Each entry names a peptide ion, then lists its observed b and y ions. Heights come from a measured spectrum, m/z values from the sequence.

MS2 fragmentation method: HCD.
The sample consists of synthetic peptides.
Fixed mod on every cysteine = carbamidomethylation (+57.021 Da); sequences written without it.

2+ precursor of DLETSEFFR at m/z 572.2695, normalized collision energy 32
175.119 14% y1
229.118 54% b2
322.187 12% y2
343.169 2% y5²⁺
358.161 12% b3
459.209 4% b4
469.256 27% y3
598.298 18% y4
685.330 49% y5
786.378 100% y6
915.421 90% y7

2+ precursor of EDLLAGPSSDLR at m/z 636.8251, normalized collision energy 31
175.119 17% y1
245.077 35% b2
288.203 18% y2
358.161 47% b3
401.706 3% y8²⁺
471.245 10% b4
542.282 8% b5
674.347 33% y6
731.368 100% y7
802.405 90% y8
915.489 23% y9

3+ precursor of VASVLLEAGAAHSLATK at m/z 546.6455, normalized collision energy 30
147.113 81% y1
171.113 100% b2
258.145 53% b3
357.213 18% b4
463.756 44% y10²⁺
528.278 52% y11²⁺
584.820 75% y12²⁺
641.362 89% y13²⁺
656.373 19% y6
727.410 37% y7
734.412 93% y15²⁺
769.930 19% y16²⁺
798.447 25% y8
855.468 51% y9
926.505 44% y10
1055.548 47% y11
1168.632 15% y12

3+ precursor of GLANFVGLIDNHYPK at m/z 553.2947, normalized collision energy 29
147.113 7% y1
171.113 56% b2
242.150 15% b3
244.166 27% y2
407.229 8% y3
443.725 5% y7²⁺
500.267 3% y8²⁺
503.261 6% b5
528.777 42% y9²⁺
544.288 9% y4
578.311 49% y10²⁺
602.330 6% b6
651.846 40% y11²⁺
658.331 6% y5
659.351 5% b7
708.867 31% y12²⁺
744.386 100% y13²⁺
773.358 18% y6
886.442 19% y7
999.526 7% y8
1000.546 3% b10
1056.547 37% y9
1155.616 12% y10

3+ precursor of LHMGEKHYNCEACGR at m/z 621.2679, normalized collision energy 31
175.119 2% y1
232.140 2% y2
251.150 62% b2
376.644 1% y6²⁺
382.191 14% b3
392.171 3% y3
417.208 1% b7²⁺
433.666 1% y7²⁺
463.208 9% y4
498.740 3% b8²⁺
515.197 1% y8²⁺
555.761 2% b9²⁺
568.255 3% b5
583.727 18% y9²⁺
592.251 6% y5
635.776 1% b10²⁺
647.774 11% y10²⁺
696.350 2% b6
700.298 2% b11²⁺
712.296 2% y11²⁺
740.806 38% y12²⁺
752.281 11% y6
806.327 100% y13²⁺
866.324 21% y7
874.856 4% y14²⁺
996.472 1% b8
1029.388 21% y8
1166.447 10% y9

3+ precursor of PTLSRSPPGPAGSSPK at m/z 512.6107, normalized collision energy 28
147.113 6% y1
199.108 23% b2
244.166 13% y2
278.166 4% b5²⁺
321.682 9% b6²⁺
322.174 23% y7²⁺
331.198 2% y3
370.208 11% b7²⁺
418.735 3% b8²⁺
447.246 8% b9²⁺
447.738 18% y10²⁺
475.251 8% y5
491.254 2% y11²⁺
495.772 2% b10²⁺
531.291 4% b11²⁺
546.288 7% y6
569.304 4% y12²⁺
603.317 3% b13²⁺
612.820 33% y13²⁺
642.357 8% b6
643.341 12% y7
646.833 2% b14²⁺
669.362 100% y14²⁺
695.360 4% b15²⁺
700.362 15% y8
719.886 98% y15²⁺
797.415 15% y9
893.484 9% b9
894.468 6% y10
981.500 2% y11

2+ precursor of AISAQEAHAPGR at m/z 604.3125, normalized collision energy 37
175.119 18% y1
185.128 49% b2
232.140 5% y2
272.160 23% b3
304.667 6% y6²⁺
329.193 99% y3
343.198 5% b4
369.188 4% y7²⁺
400.230 71% y4
433.217 7% y8²⁺
468.736 17% y9²⁺
471.256 2% b5
512.252 36% y10²⁺
537.289 66% y5
568.794 4% y11²⁺
600.299 5% b6
608.326 74% y6
671.336 2% b7
737.369 70% y7
808.395 9% b8
865.427 45% y8
879.432 4% b9
936.465 29% y9
1023.497 100% y10
1136.581 1% y11

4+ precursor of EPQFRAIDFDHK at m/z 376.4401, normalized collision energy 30
142.589 19% y2²⁺
147.113 29% y1
200.103 3% y3²⁺
273.637 62% y4²⁺
284.172 100% y2
331.151 16% y5²⁺
334.510 12% y8³⁺
383.533 27% y9³⁺
387.693 2% y6²⁺
399.199 65% y3
423.211 2% y7²⁺
501.262 5% y8²⁺
546.267 61% y4
574.796 7% y9²⁺
638.825 2% y10²⁺
661.294 84% y5

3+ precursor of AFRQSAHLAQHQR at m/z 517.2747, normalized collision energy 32
376.712 13% y6²⁺
399.704 100% b7²⁺
440.236 25% y3
445.241 11% y7²⁺
456.246 41% b8²⁺
491.764 11% b9²⁺
568.295 34% y4
639.332 85% y5
661.342 57% b6
752.416 28% y6
798.401 15% b7

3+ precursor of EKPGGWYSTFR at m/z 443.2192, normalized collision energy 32
175.119 14% y1
212.121 1% y3²⁺
255.637 2% y4²⁺
258.145 4% b2
322.187 15% y2
328.164 1% b6²⁺
337.169 1% y5²⁺
423.235 28% y3
469.241 2% b5
510.267 100% y4
535.756 2% y9²⁺
599.804 1% y10²⁺
655.320 13% b6
673.330 31% y5
818.383 1% b7
859.410 1% y6
916.431 2% y7
973.453 6% y8

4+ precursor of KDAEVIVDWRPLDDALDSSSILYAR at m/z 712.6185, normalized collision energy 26
175.119 6% y1
244.129 2% b2
246.156 12% y2
261.655 2% y4²⁺
315.166 1% b3
318.197 4% y5²⁺
328.684 2% b6²⁺
361.713 1% y6²⁺
378.219 2% b7²⁺
405.229 3% y7²⁺
409.219 51% y3
444.209 1% b4
448.745 1% y8²⁺
506.259 2% y9²⁺
522.303 77% y4
543.277 7% b5
551.614 2% b14³⁺
562.801 1% y10²⁺
575.293 5% b15³⁺
606.822 12% b10²⁺
612.988 4% b16³⁺
635.388 32% y5
651.330 6% b17³⁺
655.349 1% b11²⁺
656.361 12% b6
680.341 10% b18³⁺
711.891 4% b12²⁺
722.420 39% y6
755.430 4% b7
769.404 5% b13²⁺
809.452 19% y7
818.415 1% y15²⁺
826.918 27% b14²⁺
862.436 100% b15²⁺
870.457 12% b8
896.465 18% y16²⁺
896.484 18% y8
918.978 25% b16²⁺
976.492 26% b17²⁺
1011.511 30% y9
1020.008 5% b18²⁺
1063.524 2% b19²⁺
1107.040 8% b20²⁺
1163.582 3% b21²⁺